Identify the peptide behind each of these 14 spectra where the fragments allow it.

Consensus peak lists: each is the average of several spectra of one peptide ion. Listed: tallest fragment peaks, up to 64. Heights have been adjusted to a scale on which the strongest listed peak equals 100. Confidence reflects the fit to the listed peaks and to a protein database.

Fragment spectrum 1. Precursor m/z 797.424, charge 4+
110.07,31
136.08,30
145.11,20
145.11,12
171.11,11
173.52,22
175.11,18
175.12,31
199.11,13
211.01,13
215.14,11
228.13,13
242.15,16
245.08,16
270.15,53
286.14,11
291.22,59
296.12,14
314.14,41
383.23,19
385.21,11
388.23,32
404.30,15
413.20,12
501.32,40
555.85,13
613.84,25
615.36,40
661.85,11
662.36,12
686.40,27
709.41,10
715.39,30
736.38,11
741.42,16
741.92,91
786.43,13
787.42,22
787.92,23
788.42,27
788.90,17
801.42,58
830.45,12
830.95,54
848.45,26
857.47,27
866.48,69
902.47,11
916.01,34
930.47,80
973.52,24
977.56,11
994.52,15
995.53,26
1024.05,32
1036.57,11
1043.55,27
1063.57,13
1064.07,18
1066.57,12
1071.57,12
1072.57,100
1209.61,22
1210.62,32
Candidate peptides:
- [+144.1021]-TAAINADELPTDVAGGEVLLDRHQQHK[+144.1021] 0.99
Mods: an iTRAQ 4-plex tag on the N-terminus and an iTRAQ 4-plex tag on K27; Calculated monoisotopic mass: 3185.6673 Da
Ions assigned: 110.07 [Imm-H]; 145.11 [whole tag]; 171.11 [int VA]; 199.11 [int PT]; 228.13 [int IN]; 245.08 [int DE]; 286.14 [int DVA]; 291.22 [y1]; 296.12 [int PTD-H2O]; 314.14 [int PTD]; 388.23 [b3]; 413.20 [int PTDV]; 501.32 [b4]; 615.36 [b5]; 686.40 [b6]; 709.41 [y10(2+)]; 715.39 [y18(3+)]; 801.42 [b7]; 830.95 [y13(2+)]; 857.47 [y14-H2O(2+)]; 866.48 [y14(2+)]; 902.47 [a8]; 916.01 [y15(2+)]; 930.47 [b8]; 973.52 [y16(2+)]; 977.56 [y6]; 1024.05 [y17(2+)]; 1043.55 [b9]; 1063.57 [y18-H2O(2+)]; 1064.07 [y18-NH3(2+)]; 1072.57 [y18(2+)]

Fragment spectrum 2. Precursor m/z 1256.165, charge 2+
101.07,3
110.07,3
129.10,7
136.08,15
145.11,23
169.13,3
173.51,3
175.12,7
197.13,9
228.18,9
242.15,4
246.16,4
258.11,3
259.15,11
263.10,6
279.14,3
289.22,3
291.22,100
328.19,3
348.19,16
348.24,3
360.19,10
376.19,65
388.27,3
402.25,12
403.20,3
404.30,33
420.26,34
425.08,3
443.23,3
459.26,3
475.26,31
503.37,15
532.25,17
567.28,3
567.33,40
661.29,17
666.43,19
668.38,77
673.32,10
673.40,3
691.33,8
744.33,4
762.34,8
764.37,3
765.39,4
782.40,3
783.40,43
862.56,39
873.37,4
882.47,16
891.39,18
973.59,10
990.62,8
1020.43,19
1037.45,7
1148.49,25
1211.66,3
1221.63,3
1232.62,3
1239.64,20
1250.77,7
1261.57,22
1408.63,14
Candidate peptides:
- [+144.1021]-NGSEETEEQLFIQPVYVLK[+144.1021] 0.99
Mods: an iTRAQ 4-plex tag on the N-terminus and an iTRAQ 4-plex tag on K19; Calculated monoisotopic mass: 2510.3148 Da
Ions assigned: 101.07 [Imm-Q]; 136.08 [Imm-Y]; 145.11 [whole tag]; 169.13 [int PV-CO]; 197.13 [int PV]; 242.15 [int QL]; 258.11 [int EQ]; 259.15 [b1]; 291.22 [y1]; 360.19 [int PVY]; 403.20 [b3]; 404.30 [y2]; 459.26 [int PVYV]; 503.37 [y3]; 532.25 [b4]; 661.29 [b5]; 666.43 [y4]; 744.33 [b6-H2O]; 762.34 [b6]; 862.56 [y6]; 873.37 [b7-H2O]; 891.39 [b7]; 973.59 [y7-NH3]; 990.62 [y7]; 1020.43 [b8]; 1148.49 [b9]; 1250.77 [y9]; 1261.57 [b10]; 1408.63 [b11]

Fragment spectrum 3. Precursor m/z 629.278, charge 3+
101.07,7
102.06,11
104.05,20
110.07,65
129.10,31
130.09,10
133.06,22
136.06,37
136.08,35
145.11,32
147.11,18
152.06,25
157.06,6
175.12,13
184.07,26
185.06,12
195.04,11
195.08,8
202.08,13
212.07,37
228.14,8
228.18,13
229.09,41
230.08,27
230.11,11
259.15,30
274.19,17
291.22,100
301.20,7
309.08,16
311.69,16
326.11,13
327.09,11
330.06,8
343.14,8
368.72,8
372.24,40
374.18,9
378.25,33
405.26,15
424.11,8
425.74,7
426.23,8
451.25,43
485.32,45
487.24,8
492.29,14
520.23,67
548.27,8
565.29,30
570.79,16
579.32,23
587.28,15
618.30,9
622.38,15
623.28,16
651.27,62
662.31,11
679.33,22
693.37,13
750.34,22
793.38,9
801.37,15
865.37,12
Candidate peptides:
- [+144.1021]-NM[+15.9949]NMVDNNNNNC[+57.0215]K[+144.1021] 0.98
Mods: an iTRAQ 4-plex tag on the N-terminus, oxidation on M2, carbamidomethylation on C12 and an iTRAQ 4-plex tag on K13; Calculated monoisotopic mass: 1884.8120 Da
Ions assigned: 104.05 [Imm-M]; 145.11 [whole tag]; 259.15 [b1]; 274.19 [y1-NH3]; 291.22 [y1]; 343.14 [int NNN]; 451.25 [y2]; 520.23 [b3]; 548.27 [y3-NH3]; 565.29 [y3]; 587.28 [b4-CH4SO]; 623.28 [precursor-H2O(3+)]; 651.27 [b4]; 662.31 [y4-NH3]; 679.33 [y4]; 750.34 [b5]; 793.38 [y5]; 801.37 [b6-CH4SO]; 865.37 [b6]

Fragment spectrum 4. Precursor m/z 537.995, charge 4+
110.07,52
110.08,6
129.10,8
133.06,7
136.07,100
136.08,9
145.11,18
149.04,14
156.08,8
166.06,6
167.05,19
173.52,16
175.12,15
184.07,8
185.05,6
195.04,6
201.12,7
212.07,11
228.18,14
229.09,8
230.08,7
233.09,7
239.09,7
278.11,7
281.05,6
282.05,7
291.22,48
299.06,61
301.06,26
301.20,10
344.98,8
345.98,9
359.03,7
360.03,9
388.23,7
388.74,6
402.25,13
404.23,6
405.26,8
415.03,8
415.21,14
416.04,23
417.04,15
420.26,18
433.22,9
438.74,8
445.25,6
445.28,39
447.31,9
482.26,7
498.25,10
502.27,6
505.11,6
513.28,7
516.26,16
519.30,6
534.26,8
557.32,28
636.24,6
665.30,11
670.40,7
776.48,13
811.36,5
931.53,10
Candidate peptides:
- [+144.1021]-SNSTYNYNSS[+79.9663]HIHEK[+144.1021] 0.75
- [+144.1021]-SNSTYNYNS[+79.9663]SHIHEK[+144.1021] 0.20
Localization is not certain.
Ions assigned (top candidate): 110.07 [Imm-H]; 136.07 [Imm-Y]; 145.11 [whole tag]; 291.22 [y1]; 402.25 [y2-H2O]; 404.23 [y5(2+)]; 415.21 [b3-H2O]; 420.26 [y2]; 433.22 [b3]; 438.74 [y6-H3PO4(2+)]; 482.26 [y7-H3PO4(2+)]; 516.26 [b4-H2O]; 534.26 [b4]; 557.32 [y3]; 670.40 [y4]; 811.36 [b6]

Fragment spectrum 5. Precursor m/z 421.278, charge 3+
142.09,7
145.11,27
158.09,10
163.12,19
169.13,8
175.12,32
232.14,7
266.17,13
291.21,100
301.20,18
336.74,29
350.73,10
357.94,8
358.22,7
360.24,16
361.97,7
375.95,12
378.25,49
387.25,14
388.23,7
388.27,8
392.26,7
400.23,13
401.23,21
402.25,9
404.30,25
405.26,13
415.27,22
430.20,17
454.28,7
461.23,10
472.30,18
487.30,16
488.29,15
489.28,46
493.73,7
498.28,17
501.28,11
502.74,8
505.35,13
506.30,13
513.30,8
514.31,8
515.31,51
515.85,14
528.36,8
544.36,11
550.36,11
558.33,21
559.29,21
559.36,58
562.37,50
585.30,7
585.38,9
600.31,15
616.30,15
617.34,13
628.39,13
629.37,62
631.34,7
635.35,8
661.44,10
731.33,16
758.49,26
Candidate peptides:
- [+144.1021]-SK[+144.1021]PVGTIK[+144.1021] 0.99
Mods: an iTRAQ 4-plex tag on the N-terminus, an iTRAQ 4-plex tag on K2 and an iTRAQ 4-plex tag on K8; Calculated monoisotopic mass: 1260.8131 Da
Ions assigned: 145.11 [whole tag]; 232.14 [b1]; 291.21 [y1]; 301.20 [b3(2+)]; 350.73 [b4(2+)]; 404.30 [y2]; 415.27 [precursor-H2O(3+)]; 505.35 [y3]; 515.85 [y7(2+)]; 544.36 [y4-H2O]; 562.37 [y4]; 661.44 [y5]; 758.49 [y6]

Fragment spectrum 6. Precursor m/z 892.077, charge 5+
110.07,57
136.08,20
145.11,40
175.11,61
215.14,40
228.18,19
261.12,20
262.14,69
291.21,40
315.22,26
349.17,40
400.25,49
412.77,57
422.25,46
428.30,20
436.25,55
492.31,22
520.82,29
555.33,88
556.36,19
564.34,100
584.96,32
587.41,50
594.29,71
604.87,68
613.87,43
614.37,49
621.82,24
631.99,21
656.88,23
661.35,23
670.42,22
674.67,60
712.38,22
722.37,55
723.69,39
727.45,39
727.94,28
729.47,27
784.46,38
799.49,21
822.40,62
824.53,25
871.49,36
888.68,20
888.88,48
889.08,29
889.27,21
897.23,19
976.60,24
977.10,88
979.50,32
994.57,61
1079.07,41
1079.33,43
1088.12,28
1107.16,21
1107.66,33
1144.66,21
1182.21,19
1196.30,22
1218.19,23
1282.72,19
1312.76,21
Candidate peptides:
- [+144.1021]-TESK[+144.1021]HPSADLC[+57.0215]EHLQFLFESLK[+144.1021]NPYLDNFK[+144.1021]K[+144.1021] 0.90
Mods: an iTRAQ 4-plex tag on the N-terminus, an iTRAQ 4-plex tag on K4, carbamidomethylation on C11, an iTRAQ 4-plex tag on K22, an iTRAQ 4-plex tag on K30 and an iTRAQ 4-plex tag on K31; Calculated monoisotopic mass: 4455.3506 Da; Organism: Plasmodium falciparum
Ions assigned: 110.07 [Imm-H]; 136.08 [Imm-Y]; 145.11 [whole tag]; 291.21 [y1]; 412.77 [y4(2+)]; 436.25 [b5(2+)]; 594.29 [b13(3+)]; 631.99 [b14(3+)]; 656.88 [y8(2+)]; 674.67 [b15(3+)]; 723.69 [b16(3+)]; 822.40 [b12(2+)]; 824.53 [y4]; 871.49 [b5]; 888.68 [precursor-NH3(5+)]; 888.88 [precursor-NH3(5+) isotope]; 889.08 [precursor-NH3(5+) 2nd isotope]; 889.27 [precursor-NH3(5+) 3rd isotope]; 1088.12 [y14(2+)]; 1144.66 [y15(2+)]; 1218.19 [y16(2+)]; 1312.76 [y8]

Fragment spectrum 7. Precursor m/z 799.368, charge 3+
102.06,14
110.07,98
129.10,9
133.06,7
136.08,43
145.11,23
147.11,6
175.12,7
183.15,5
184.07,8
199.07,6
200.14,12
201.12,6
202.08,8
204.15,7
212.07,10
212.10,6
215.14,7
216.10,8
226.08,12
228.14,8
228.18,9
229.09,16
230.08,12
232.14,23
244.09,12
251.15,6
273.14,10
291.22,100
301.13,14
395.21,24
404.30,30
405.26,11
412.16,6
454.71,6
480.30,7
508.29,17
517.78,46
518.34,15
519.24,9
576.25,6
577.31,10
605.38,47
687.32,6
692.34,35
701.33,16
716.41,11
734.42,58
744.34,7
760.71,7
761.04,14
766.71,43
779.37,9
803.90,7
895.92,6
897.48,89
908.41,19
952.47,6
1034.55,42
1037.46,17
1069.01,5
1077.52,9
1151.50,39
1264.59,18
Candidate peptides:
- [+144.1021]-SYIS[+79.9663]DSEENIHYESNIK[+144.1021] 0.90
- [+144.1021]-SYISDS[+79.9663]EENIHYESNIK[+144.1021] 0.05
Localization is not certain.
Mods: an iTRAQ 4-plex tag on the N-terminus, phosphorylation on S4 and an iTRAQ 4-plex tag on K17; Calculated monoisotopic mass: 2395.0824 Da
Ions assigned (top candidate): 102.06 [Imm-E]; 110.07 [Imm-H]; 136.08 [Imm-Y]; 145.11 [whole tag]; 184.07 [int SN-H2O]; 200.14 [int NI-CO]; 202.08 [int SN]; 204.15 [a1]; 216.10 [int EN-CO]; 226.08 [int EN-H2O]; 228.14 [int NI]; 232.14 [b1]; 244.09 [int EN]; 251.15 [int IH]; 273.14 [int HY-CO]; 291.22 [y1]; 301.13 [int HY]; 395.21 [b2]; 404.30 [y2]; 480.30 [a3]; 508.29 [b3]; 517.78 [y7(2+)]; 518.34 [y3]; 577.31 [b4-H3PO4]; 605.38 [y4]; 692.34 [b5-H3PO4]; 701.33 [b11-H3PO4(2+)]; 716.41 [y5-H2O]; 734.42 [y5]; 766.71 [precursor-H3PO4(3+)]; 779.37 [b6-H3PO4]; 803.90 [y12(2+)]; 895.92 [y14-H3PO4(2+)]; 897.48 [y6]; 908.41 [b7-H3PO4]; 952.47 [y15-H3PO4(2+)]; 1034.55 [y7]; 1037.46 [b8-H3PO4]; 1151.50 [b9-H3PO4]; 1264.59 [b10-H3PO4]

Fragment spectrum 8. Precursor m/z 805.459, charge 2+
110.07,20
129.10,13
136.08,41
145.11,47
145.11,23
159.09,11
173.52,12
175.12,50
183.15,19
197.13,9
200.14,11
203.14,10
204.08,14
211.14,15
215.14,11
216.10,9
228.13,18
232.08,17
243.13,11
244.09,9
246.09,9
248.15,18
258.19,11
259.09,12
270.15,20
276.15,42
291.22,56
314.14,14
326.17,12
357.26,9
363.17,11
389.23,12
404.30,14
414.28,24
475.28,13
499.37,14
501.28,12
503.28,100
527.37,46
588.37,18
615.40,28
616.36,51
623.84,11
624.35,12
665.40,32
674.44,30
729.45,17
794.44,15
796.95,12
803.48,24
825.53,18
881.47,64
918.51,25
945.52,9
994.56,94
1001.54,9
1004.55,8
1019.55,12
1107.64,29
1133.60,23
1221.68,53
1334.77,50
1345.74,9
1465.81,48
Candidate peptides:
- [+144.1021]-MLNILSEYLTLR 0.99
Mods: an iTRAQ 4-plex tag on the N-terminus; Calculated monoisotopic mass: 1608.9031 Da
Ions assigned: 136.08 [Imm-Y]; 145.11 [whole tag]; 175.12 [y1]; 197.13 [int LT-H2O]; 200.14 [int LN-CO]; 215.14 [int LT]; 228.13 [int LN]; 248.15 [a1]; 276.15 [b1]; 389.23 [b2]; 475.28 [a3]; 503.28 [b3]; 588.37 [a4]; 616.36 [b4]; 665.40 [y5]; 729.45 [b5]; 794.44 [y6]; 796.95 [precursor-NH3(2+)]; 881.47 [y7]; 945.52 [b7]; 994.56 [y8]; 1107.64 [y9]; 1334.77 [y11]

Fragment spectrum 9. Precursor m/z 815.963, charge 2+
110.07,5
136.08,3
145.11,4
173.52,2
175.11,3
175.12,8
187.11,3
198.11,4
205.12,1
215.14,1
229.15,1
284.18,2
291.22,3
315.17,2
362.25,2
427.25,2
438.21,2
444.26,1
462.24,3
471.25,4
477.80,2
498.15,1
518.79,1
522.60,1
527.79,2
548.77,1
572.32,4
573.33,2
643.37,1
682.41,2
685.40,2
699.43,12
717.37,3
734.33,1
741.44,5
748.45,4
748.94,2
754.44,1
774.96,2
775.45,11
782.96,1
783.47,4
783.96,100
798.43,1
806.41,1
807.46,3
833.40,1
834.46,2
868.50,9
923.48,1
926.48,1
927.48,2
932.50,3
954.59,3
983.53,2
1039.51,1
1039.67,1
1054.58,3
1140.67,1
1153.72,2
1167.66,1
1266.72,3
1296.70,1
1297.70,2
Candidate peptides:
- [+144.1021]-RIGLDLAALNM[+15.9949]QR 0.90
Mods: an iTRAQ 4-plex tag on the N-terminus and oxidation on M11; Calculated monoisotopic mass: 1629.9106 Da
Ions assigned: 145.11 [whole tag]; 175.12 [y1]; 477.80 [b8(2+)]; 682.41 [b5-NH3]; 699.43 [b5]; 783.96 [precursor-CH4SO(2+)]; 868.50 [y8-CH4SO]; 932.50 [y8]; 954.59 [b8]; 983.53 [y9-CH4SO]; 1266.72 [y12-CH4SO]

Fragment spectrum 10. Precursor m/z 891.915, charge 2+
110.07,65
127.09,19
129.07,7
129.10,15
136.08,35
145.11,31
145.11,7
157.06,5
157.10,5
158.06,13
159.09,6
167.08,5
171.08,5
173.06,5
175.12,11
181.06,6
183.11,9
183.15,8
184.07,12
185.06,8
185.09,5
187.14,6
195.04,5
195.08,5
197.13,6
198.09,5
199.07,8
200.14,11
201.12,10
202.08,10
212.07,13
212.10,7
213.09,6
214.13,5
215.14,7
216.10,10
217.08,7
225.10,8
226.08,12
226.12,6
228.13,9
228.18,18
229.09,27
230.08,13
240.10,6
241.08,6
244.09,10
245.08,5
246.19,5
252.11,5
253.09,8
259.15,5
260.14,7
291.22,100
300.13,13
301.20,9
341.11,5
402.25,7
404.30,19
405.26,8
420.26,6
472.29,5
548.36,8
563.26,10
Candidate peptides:
- [+144.1021]-S[+79.9663]FSDISNMEGSLK[+144.1021] 0.45
- [+144.1021]-SFS[+79.9663]DISNMEGSLK[+144.1021] 0.30
- [+144.1021]-SFSDIS[+79.9663]NMEGSLK[+144.1021] 0.15
Localization is not certain.
Ions assigned (top candidate): 145.11 [whole tag]; 291.22 [y1]; 404.30 [y2]; 548.36 [y4]; 563.26 [b4-H3PO4]

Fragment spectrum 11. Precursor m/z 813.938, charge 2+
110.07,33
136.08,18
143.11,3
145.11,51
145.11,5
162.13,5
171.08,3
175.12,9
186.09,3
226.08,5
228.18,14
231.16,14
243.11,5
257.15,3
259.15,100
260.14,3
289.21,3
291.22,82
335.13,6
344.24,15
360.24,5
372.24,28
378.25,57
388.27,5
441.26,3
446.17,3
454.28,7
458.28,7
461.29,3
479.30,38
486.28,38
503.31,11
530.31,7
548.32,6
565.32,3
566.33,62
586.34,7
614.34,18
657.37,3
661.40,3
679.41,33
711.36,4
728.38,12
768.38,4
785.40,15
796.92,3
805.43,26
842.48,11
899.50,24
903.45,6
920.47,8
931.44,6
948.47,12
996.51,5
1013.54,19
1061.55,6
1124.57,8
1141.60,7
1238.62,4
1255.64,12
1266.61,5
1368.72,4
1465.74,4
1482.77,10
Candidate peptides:
- [+144.1021]-NINQNGYLSTSK[+144.1021] 0.99
Mods: an iTRAQ 4-plex tag on the N-terminus and an iTRAQ 4-plex tag on K12; Calculated monoisotopic mass: 1625.8617 Da
Ions assigned: 136.08 [Imm-Y]; 145.11 [whole tag]; 231.16 [a1]; 243.11 [int NQ]; 259.15 [b1]; 291.22 [y1]; 335.13 [int NGY]; 344.24 [a2]; 360.24 [y2-H2O]; 372.24 [b2]; 378.25 [y2]; 458.28 [a3]; 461.29 [y3-H2O]; 479.30 [y3]; 486.28 [b3]; 548.32 [y4-H2O]; 566.33 [y4]; 586.34 [a4]; 614.34 [b4]; 661.40 [y5-H2O]; 679.41 [y5]; 711.36 [b5-NH3]; 728.38 [b5]; 768.38 [b6-NH3]; 785.40 [b6]; 805.43 [precursor-NH3(2+)]; 842.48 [y6]; 899.50 [y7]; 920.47 [a7]; 931.44 [b7-NH3]; 948.47 [b7]; 996.51 [y8-NH3]; 1013.54 [y8]; 1061.55 [b8]; 1124.57 [y9-NH3]; 1141.60 [y9]; 1238.62 [y10-NH3]; 1255.64 [y10]; 1368.72 [y11]

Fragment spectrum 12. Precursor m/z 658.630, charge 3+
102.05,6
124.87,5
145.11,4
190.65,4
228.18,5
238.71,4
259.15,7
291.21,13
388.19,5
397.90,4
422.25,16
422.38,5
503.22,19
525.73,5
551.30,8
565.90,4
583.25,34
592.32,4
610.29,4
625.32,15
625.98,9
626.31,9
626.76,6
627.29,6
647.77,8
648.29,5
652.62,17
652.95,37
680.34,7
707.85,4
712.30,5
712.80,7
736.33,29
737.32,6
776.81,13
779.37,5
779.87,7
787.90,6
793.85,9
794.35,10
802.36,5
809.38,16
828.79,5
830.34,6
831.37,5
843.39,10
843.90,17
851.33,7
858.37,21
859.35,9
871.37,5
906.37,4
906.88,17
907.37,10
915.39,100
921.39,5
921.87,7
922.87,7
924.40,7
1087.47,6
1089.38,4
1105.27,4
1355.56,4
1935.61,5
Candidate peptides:
- [+144.1021]-NEDNNRYDEEEMK[+144.1021] 0.99
Mods: an iTRAQ 4-plex tag on the N-terminus and an iTRAQ 4-plex tag on K13; Calculated monoisotopic mass: 1972.8676 Da
Ions assigned: 102.05 [Imm-E]; 145.11 [whole tag]; 259.15 [b1]; 291.21 [y1]; 388.19 [b2]; 422.25 [y2]; 503.22 [b3]; 525.73 [b7(2+)]; 551.30 [y3]; 583.25 [b8(2+)]; 647.77 [b9(2+)]; 652.62 [precursor-H2O(3+)]; 652.95 [precursor-NH3(3+)]; 680.34 [y4]; 712.30 [b10(2+)]; 712.80 [b10(2+) isotope]; 736.33 [y10(2+)]; 776.81 [b11(2+)]; 793.85 [y11(2+)]; 794.35 [y11(2+) isotope]; 809.38 [y5]; 858.37 [y12(2+)]; 907.37 [y6-NH3]; 924.40 [y6]; 1087.47 [y7]

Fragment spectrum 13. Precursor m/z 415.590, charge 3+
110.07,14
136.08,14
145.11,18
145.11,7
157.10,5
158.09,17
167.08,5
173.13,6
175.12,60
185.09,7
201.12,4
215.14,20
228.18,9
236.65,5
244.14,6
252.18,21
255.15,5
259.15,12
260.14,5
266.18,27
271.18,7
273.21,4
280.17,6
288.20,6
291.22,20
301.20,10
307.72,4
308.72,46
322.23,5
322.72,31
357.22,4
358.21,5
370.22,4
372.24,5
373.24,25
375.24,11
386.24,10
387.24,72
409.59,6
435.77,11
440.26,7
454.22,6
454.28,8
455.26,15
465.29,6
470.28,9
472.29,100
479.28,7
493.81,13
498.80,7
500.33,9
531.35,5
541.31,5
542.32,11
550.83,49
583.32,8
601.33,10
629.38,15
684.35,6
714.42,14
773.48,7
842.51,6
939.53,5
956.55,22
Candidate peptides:
- [+144.1021]-NK[+144.1021]LEPSLR 0.99
Mods: an iTRAQ 4-plex tag on the N-terminus and an iTRAQ 4-plex tag on K2; Calculated monoisotopic mass: 1243.7492 Da
Ions assigned: 145.11 [whole tag]; 157.10 [int PS-CO]; 158.09 [y1-NH3]; 167.08 [int PS-H2O]; 173.13 [int SL-CO]; 175.12 [y1]; 185.09 [int PS]; 201.12 [int SL]; 236.65 [y4(2+)]; 259.15 [b1]; 266.18 [b2(2+)]; 271.18 [y2-NH3]; 288.20 [y2]; 322.72 [b3(2+)]; 357.22 [y3-H2O]; 358.21 [y3-NH3]; 375.24 [y3]; 387.24 [b4(2+)]; 409.59 [precursor-H2O(3+)]; 435.77 [b5(2+)]; 454.28 [y4-H2O]; 455.26 [y4-NH3]; 470.28 [b6-H2O(2+)]; 472.29 [y4]; 479.28 [b6(2+)]; 493.81 [y7(2+)]; 531.35 [b2]; 583.32 [y5-H2O]; 601.33 [y5]; 714.42 [y6]; 773.48 [b4]

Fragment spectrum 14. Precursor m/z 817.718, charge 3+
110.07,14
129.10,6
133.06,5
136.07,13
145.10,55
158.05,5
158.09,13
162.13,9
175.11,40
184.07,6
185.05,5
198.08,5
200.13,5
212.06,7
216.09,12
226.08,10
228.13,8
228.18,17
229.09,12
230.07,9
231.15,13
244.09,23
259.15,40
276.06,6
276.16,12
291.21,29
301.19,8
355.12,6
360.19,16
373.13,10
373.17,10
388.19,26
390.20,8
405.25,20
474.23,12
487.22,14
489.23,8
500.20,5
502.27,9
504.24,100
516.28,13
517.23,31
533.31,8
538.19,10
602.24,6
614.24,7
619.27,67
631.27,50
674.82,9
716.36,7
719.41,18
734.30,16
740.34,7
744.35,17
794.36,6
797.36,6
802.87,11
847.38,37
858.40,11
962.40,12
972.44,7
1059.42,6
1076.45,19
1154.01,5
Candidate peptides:
- [+144.1021]-NEENLNNMK[+144.1021]NDIDDNNTR 0.99
Mods: an iTRAQ 4-plex tag on the N-terminus and an iTRAQ 4-plex tag on K9; Calculated monoisotopic mass: 2450.1336 Da
Ions assigned: 145.10 [whole tag]; 158.09 [y1-NH3]; 175.11 [y1]; 198.08 [int NT-H2O]; 200.13 [int NL-CO]; 216.09 [int NT]; 226.08 [int EN-H2O]; 228.13 [int NL]; 229.09 [int NN]; 230.07 [int ND]; 231.15 [a1]; 244.09 [int EN]; 259.15 [b1]; 276.16 [y2]; 355.12 [int EEN-H2O]; 360.19 [a2]; 373.13 [int EEN]; 373.17 [y3-NH3]; 388.19 [b2]; 390.20 [y3]; 487.22 [y4-NH3]; 489.23 [a3]; 500.20 [b3-NH3]; 502.27 [int K[+144.1021]ND]; 504.24 [y4]; 517.23 [b3]; 602.24 [y5-NH3]; 614.24 [b4-NH3]; 619.27 [y5]; 631.27 [b4]; 674.82 [y10(2+)]; 716.36 [a5]; 734.30 [y6]; 740.34 [y11(2+)]; 744.35 [b5]; 794.36 [b11-NH3(2+)]; 797.36 [y12(2+)]; 802.87 [b11(2+)]; 847.38 [y7]; 858.40 [b6]; 962.40 [y8]; 972.44 [b7]; 1059.42 [y9-NH3]; 1076.45 [y9]

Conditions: Source species: Plasmodium falciparum. Spectra were acquired by HCD fragmentation.